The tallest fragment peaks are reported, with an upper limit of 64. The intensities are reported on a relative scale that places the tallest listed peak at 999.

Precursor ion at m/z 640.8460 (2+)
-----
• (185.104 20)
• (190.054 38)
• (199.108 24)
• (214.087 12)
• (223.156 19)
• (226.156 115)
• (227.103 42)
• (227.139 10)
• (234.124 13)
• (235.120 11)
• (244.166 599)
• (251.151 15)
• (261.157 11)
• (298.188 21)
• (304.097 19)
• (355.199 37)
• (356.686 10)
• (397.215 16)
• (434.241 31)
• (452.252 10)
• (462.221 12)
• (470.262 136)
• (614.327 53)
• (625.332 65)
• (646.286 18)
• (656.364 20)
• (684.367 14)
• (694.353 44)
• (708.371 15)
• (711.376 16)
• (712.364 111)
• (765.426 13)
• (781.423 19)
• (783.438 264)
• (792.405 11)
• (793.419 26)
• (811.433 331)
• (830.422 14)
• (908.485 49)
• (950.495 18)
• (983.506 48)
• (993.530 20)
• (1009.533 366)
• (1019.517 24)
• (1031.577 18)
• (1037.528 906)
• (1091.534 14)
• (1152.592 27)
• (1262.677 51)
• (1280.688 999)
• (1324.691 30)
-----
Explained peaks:
ion	m/z
y2 +PK	244.166
y4 +PE	470.262
b7	712.364
b7^2+	356.686
b8 +V	811.433
b9 +P	908.485
b10 +E	1037.528
y2-H2O	226.156
y2-NH3	227.139
y3-H2O	355.199
y4-H2O	452.252
b7-H2O	694.353
b8-H2O	793.419
b8-H2O^2+	397.215
b10-H2O	1019.517
a7	684.367
a8	783.438
a10	1009.533
p	1280.688
int. PE-CO	199.108
int. PE	227.103
Peptide candidates: {"SNKAVDPVPEPK": "90%"}
Modified residues: none
Chemical formula: C56H93N15O19
Precursor mass error: +0.2 ppm
Bond coverage: 4 of 11
From protein: Meiotic sister-chromatid recombination protein 3 (MSC3, Q05812)
Location: 438-449
Species: Saccharomyces cerevisiae
Observed mass: 1279.677 Da
Order not fixed by the main ion series: S1-P7, P11-K12

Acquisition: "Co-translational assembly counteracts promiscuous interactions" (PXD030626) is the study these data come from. Sample origin: Saccharomyces cerevisiae. Experimental condition: material: affinity pull-down eluate. Protease: trypsin. Recorded on Orbitrap Fusion Lumos. The peak lists were processed by MaxQuant, which moves fragments of known charge to their 1+ m/z.